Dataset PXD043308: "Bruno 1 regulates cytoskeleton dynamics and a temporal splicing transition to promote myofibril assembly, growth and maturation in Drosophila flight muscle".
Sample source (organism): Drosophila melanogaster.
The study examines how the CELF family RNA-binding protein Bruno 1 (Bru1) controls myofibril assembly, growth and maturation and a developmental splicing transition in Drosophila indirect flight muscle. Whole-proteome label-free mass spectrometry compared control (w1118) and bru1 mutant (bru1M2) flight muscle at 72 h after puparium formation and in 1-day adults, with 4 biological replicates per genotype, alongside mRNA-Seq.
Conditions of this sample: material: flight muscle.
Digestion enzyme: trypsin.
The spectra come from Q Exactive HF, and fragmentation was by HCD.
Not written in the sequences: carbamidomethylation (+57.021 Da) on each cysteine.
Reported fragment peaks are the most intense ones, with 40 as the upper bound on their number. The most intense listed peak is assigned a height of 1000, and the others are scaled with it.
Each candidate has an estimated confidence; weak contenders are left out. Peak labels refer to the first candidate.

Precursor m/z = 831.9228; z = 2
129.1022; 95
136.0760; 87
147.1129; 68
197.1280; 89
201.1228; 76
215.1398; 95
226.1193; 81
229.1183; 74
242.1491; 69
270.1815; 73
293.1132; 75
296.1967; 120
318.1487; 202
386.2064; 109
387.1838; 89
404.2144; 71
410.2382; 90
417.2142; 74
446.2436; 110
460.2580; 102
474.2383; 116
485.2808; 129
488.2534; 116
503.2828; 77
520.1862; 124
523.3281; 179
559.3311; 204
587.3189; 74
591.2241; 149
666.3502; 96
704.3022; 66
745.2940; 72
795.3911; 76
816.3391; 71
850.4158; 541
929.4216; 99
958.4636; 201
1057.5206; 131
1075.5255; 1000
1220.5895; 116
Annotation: [(147.1129, "y(1) +K"), (404.2144, "y(3) +QE"), (503.2828, "y(4) +V"), (666.3502, "y(5) +Y"), (795.3911, "y(6) +E"), (958.4636, "y(7) +Y"), (1057.5206, "y(8) +V"), (1220.5895, "y(9) +Y"), (215.1398, "b(2) +LT"), (129.1022, "y(1)-H2O"), (386.2064, "y(3)-H2O"), (387.1838, "y(3)-NH3"), (485.2808, "y(4)-H2O"), (197.1280, "b(2)-H2O"), (296.1967, "b(3)-H2O"), (136.0760, "Imm-Y")]
Interpretation: LTVEYVYEYVQEK (confidence 90%)
Calculated monoisotopic mass: 1661.8189 Da; Precursor error: +7.3 ppm; Backbone bonds with an ion: 9 of 12; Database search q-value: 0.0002; Protein: Limpet, isoform K (Lmpt, Q7KUQ6); Protein positions: 1153-1165; Precursor neutral mass: 1661.831 Da
Likely co-fragmented peptide: VGLM(ox)GIPQPFCDAIK, 2+, precursor 831.42. Ions: b(3) 270.1815, b(5) 474.2383, y(7) 850.4158, y(9) 1075.5255